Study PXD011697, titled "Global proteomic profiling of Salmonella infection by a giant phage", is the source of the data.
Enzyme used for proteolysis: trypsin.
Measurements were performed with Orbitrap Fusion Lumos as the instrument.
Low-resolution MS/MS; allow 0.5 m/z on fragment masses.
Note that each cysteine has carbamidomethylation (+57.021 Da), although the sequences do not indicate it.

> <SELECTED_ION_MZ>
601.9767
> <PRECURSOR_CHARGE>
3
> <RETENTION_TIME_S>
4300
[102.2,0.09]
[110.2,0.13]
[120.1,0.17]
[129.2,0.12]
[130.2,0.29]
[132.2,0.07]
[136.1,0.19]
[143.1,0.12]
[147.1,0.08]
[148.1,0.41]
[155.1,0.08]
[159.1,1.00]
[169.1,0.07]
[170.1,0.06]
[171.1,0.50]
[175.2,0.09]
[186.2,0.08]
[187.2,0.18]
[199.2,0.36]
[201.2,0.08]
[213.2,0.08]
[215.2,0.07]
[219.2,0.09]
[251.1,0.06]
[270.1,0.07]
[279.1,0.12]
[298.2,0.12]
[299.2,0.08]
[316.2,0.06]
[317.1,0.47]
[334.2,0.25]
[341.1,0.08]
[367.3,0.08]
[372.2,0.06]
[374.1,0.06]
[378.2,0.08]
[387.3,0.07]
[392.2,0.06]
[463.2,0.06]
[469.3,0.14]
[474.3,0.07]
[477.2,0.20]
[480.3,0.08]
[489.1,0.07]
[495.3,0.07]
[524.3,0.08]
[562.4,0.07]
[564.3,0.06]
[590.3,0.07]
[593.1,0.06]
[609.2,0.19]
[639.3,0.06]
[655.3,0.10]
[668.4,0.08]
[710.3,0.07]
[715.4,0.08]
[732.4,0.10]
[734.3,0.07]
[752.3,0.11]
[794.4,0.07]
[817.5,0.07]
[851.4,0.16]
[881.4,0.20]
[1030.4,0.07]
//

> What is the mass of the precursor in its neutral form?
1802.908 Da, which is the difference m/z − 1.00728 multiplied by 3.

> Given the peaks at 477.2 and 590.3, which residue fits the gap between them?
The step is 113.1; leucine or isoleucine (L/I) has residue mass 113.1 and matches it.

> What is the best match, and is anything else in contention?
  VVYDISGKPPATIEWE [0.99]

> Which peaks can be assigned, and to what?
y1	148.1
y2	334.2
y3	463.2
b2	199.2
b4	477.2
b5	590.3
b7	734.3
b9^2	480.3
y1-H2O	130.2
y2-H2O	316.2
y2-NH3	317.1
y12-H2O^2	655.3
a2	171.1
immonium Y	136.1
immonium W	159.1

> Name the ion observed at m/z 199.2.
At m/z 199.2: b2, corresponding to the first 2 residues (VV), charge 1+.

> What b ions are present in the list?
b2, b4, b5, b7 and b9.

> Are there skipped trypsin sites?
None present.